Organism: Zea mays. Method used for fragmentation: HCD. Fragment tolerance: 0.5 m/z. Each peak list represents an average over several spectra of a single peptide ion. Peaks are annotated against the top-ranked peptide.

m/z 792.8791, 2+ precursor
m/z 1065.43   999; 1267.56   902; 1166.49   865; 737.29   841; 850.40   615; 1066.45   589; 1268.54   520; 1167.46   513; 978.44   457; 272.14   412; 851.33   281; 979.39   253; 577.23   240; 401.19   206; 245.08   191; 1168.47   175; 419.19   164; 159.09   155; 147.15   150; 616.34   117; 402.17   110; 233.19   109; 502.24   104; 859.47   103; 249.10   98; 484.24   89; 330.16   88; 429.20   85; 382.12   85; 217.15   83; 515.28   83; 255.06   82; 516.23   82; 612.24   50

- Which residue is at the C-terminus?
  Arginine (R).

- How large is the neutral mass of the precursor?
  By the relation M = (m/z − 1.00728) × 2, M is 1583.744 Da.

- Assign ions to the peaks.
  y5 (577.23); y6 +C[+57.0215] (737.29); y7 +I (850.40); y8 +Q (978.44); y9 +S (1065.43); y10 +T (1166.49); y11 +T (1267.56); b4 (419.19); y2-H2O (272.14); y3-NH3 (330.16); y4-NH3 (429.20); b4-H2O (401.19); b5-H2O (502.24); y7 isotope (851.33); y8 isotope (979.39); y9 isotope (1066.45); y10 isotope (1167.46); y11 isotope (1268.54)

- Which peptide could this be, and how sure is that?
  1) FGITTSQIC[+57.0215]MVGDR (0.99)